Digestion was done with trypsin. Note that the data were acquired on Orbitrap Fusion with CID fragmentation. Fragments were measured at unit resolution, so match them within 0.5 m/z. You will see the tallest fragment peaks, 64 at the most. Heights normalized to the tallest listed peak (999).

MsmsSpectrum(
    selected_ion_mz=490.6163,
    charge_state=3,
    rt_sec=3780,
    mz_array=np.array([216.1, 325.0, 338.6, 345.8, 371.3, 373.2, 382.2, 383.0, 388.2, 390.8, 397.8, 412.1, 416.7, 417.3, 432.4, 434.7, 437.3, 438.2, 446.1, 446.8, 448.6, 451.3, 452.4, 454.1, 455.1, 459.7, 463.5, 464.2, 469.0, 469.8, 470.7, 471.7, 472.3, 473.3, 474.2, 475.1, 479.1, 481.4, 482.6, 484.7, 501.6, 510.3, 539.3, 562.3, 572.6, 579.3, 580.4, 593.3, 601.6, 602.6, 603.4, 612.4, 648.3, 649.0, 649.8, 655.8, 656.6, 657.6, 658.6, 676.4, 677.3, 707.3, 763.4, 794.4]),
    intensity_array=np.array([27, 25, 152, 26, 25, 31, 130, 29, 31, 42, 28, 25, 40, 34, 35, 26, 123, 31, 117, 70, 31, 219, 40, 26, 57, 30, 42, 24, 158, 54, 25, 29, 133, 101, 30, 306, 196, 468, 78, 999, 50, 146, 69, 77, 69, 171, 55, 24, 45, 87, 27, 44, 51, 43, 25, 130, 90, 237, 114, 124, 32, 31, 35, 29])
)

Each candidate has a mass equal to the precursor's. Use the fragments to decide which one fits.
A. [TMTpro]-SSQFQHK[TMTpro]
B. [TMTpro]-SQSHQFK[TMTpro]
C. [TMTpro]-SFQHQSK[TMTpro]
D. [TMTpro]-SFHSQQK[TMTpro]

[TMTpro]-SFHSQQK[TMTpro], choice D.

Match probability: 90%
Peaks accounted for: 451.3 is y(1), 579.3 is y(2), 707.3 is y(3), 794.4 is y(4), 539.3 is b(2), 676.4 is b(3), 338.6 is b(3)++, 763.4 is b(4), 382.2 is b(4)++, 446.1 is b(5)++, 510.3 is b(6)++, 437.3 is b(5)-H2O++, 484.7 is precursor-H2O+++, 452.4 is y(1) isotope, 580.4 is y(2) isotope, 677.3 is b(3) isotope